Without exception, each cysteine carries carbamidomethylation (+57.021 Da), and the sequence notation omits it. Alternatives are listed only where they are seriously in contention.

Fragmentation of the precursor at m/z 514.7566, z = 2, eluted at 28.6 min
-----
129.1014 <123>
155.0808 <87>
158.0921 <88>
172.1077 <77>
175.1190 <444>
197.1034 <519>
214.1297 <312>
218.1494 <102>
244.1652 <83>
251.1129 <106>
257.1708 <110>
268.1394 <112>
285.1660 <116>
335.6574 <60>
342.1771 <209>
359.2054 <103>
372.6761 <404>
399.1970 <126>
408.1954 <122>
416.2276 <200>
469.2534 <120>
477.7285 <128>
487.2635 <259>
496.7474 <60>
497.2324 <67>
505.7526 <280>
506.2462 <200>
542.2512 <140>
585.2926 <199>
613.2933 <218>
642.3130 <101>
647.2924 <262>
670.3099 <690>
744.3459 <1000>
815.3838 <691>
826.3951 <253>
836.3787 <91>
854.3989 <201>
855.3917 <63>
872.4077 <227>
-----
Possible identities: {"GRAPCAGPSR": "99%"}
Modified residues: only the fixed ones | Elemental formula: C40H69N17O13S | Precursor error: +0.5 ppm | Intensity explained: 90% | Cleavages seen: 7 of 9 | Species: Homo sapiens
Fragment ions: int(GP) = 155.0808; y1-NH3 = 158.0921; y1 = 175.1190; b2-NH3 = 197.1034; b2 = 214.1297; a3 = 257.1708; b3-NH3 = 268.1394; b3 = 285.1660; b7++ = 335.6574; y3-NH3 = 342.1771; y3 = 359.2054; y7++ = 372.6761; y4-NH3 = 399.1970; y8++ = 408.1954; y4 = 416.2276; y5-H2O = 469.2534; y9-NH3++ = 477.7285; y5 = 487.2635; precursor-H2O++ = 505.7526; precursor-NH3++ = 506.2462; b5 = 542.2512; a6 = 585.2926; b6 = 613.2933; a7 = 642.3130; y6 = 647.2924; b7 = 670.3099; y7 = 744.3459; y8 = 815.3838; a9 = 826.3951; b9-H2O = 836.3787; b9 = 854.3989

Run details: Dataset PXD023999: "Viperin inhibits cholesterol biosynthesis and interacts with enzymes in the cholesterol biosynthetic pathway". The sample material stems from Homo sapiens. Experimental condition: strain: HEK293T; material: cells; genotype: 3x-FLAG-viperin overexpression; treatment: anti-FLAG pull-down; extract: anti-FLAG immunoprecipitation. Digestion of the proteins employed trypsin. The spectra come from Orbitrap Fusion, and fragmentation was by HCD.